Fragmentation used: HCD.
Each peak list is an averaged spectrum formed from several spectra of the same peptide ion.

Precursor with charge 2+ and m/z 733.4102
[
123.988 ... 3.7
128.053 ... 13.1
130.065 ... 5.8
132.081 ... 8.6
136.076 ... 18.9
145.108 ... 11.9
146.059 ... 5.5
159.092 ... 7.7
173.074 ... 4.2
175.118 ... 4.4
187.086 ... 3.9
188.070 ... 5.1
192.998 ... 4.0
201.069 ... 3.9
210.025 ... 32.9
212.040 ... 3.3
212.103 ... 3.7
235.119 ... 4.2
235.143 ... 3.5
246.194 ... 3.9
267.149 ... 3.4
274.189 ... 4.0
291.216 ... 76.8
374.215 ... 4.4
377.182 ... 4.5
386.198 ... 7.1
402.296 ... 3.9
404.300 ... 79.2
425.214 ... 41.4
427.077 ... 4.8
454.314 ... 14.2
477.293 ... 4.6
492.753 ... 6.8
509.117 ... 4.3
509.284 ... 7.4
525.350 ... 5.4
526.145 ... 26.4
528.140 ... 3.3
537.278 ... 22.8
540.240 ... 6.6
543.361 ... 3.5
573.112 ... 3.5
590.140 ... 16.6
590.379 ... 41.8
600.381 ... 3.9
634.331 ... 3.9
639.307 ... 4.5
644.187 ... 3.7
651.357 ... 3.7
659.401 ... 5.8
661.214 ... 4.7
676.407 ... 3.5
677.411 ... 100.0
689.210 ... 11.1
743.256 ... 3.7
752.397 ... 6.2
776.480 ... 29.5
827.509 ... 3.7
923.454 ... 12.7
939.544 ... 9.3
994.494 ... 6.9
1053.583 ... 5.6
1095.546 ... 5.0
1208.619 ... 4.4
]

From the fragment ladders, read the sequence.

Since the precursor at m/z 733.4102 has charge 2+, its neutral mass is 1464.806 Da.

y ions read from the C-terminal end; the starting point is water plus a proton (19.018):
y1 175.118: +156.100 = R
y3 425.214: +250.096 = a mass that would fit C + F, or S + Y
y4 540.240: +115.026 = D
y5 639.307: +99.067 = V
y6 752.397: +113.090 = L/I
y8 923.454: +171.057 = a mass that would fit G + N
y9 994.494: +71.040 = A
y10 1095.546: +101.052 = T
y11 1208.619: +113.073 = L/I
Subtract the last y ion from the whole peptide (MH+): 257.19 = L/I with the terminal +144.10

b series | from N-terminus | start H+ (1.007):
b? 543.361: +542.354 = a gap that this step does not resolve
b? 600.381: +57.020 = G
b? 827.509: +227.128 = a mass that would fit A + R, or L/I + N, or Q + V

The complement of y 752.397 lies 114.04 from b 600.381: N

From these steps alone: (+144.10)-LLTAGNLVD[250.096]R. L is written for L/I.

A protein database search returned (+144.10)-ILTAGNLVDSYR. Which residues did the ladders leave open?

- SY: calculated 250.095, observed 250.096
Total: 1464.806 Da calculated, 1464.806 Da from the precursor.

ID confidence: 0.99
Fragment assignments: immonium Y 136.076; tag ion 145.108; y1 175.118; y3 425.214; b3-H2O 454.314; b4-H2O 525.350; y4 540.240; b4 543.361; b5 600.381; y5 639.307; y6 752.397; b7 827.509; y8 923.454; y9 994.494; y10 1095.546; y11 1208.619